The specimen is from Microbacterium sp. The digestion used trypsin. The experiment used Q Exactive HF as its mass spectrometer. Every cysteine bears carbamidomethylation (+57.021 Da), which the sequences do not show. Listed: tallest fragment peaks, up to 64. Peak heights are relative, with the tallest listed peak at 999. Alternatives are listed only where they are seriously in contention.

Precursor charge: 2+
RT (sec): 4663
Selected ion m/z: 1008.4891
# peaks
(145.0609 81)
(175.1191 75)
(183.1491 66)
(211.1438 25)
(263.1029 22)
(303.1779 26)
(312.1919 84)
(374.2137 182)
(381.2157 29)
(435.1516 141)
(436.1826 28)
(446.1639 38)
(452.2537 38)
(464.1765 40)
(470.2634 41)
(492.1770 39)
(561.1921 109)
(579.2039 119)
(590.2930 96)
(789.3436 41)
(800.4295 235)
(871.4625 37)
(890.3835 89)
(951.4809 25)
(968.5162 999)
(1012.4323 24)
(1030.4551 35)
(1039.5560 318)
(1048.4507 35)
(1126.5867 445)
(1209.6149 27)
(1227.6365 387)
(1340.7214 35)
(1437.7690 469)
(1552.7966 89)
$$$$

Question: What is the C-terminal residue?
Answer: Arginine, i.e. R.

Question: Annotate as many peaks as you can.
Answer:
145.0609  b2+
175.1191  y1+
183.1491  internal-PL-CO
211.1438  internal-PL
263.1029  internal-FD
303.1779  y2+
312.1919  internal-PLT
374.2137  y3+
435.1516  internal-N(+0.98)GFD
436.1826  a5+
446.1639  b5-H2O+
464.1765  b5+
470.2634  internal-PLTSA
561.1921  b6-H2O+
579.2039  b6+
590.2930  y5+
789.3436  b8+
800.4295  y7+
871.4625  y8+
890.3835  b9+
951.4809  y9-NH3+
968.5162  y9+
1030.4551  b11-H2O+
1039.5560  y10+
1048.4507  b11+
1126.5867  y11+
1209.6149  y12-H2O+
1227.6365  y12+
1340.7214  y13+
1437.7690  y14+
1552.7966  y15+

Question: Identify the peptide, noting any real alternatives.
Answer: SGN(+0.98)GFDPLTSAPAPITDAQR
Probability: 95%
Other possibilities: nothing close

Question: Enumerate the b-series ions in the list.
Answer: b2, b5, b6, b8, b9 and b11.

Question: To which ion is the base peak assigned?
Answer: Identity of m/z 968.5162: y9+ - the last 9 residues (PAPITDAQR), charge 1+.